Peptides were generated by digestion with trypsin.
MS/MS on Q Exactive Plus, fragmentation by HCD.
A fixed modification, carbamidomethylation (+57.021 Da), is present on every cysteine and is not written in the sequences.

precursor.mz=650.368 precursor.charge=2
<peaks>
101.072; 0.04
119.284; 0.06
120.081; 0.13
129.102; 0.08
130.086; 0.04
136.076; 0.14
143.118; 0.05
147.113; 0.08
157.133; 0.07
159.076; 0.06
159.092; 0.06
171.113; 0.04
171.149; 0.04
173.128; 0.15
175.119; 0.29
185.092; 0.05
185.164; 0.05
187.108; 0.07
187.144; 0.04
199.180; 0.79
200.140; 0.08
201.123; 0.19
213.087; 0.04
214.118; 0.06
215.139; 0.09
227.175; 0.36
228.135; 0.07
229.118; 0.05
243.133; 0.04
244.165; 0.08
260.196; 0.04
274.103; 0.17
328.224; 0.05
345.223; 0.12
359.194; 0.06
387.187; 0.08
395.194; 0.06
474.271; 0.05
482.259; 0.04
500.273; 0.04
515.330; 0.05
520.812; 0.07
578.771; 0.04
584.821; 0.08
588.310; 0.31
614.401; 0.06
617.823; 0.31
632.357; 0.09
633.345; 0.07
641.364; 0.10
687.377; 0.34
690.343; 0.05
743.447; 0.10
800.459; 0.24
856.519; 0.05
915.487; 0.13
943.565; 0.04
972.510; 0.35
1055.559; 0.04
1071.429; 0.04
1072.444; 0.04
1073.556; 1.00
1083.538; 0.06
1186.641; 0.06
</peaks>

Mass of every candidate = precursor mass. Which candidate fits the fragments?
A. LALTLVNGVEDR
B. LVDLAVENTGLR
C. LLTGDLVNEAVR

Option C, LLTGDLVNEAVR.

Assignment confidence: 99%
Peak labels: 143.118 (AV-CO internal), 159.076 (TG internal), 171.113 (AV internal), 175.119 (y1), 187.144 (LT-CO internal), 199.180 (a2), 201.123 (DL-CO internal), 214.118 (VN internal), 215.139 (LT internal), 227.175 (b2), 229.118 (DL internal), 274.103 (TGD internal), 328.224 (b3), 345.223 (y3), 387.187 (LTGD internal), 474.271 (y4), 482.259 (b5-H2O), 500.273 (b5), 584.821 (y11-H2O^2+), 588.310 (y5), 641.364 (prec-H2O^2+), 687.377 (y6), 800.459 (y7), 915.487 (y8), 972.510 (y9), 1073.556 (y10), 1186.641 (y11)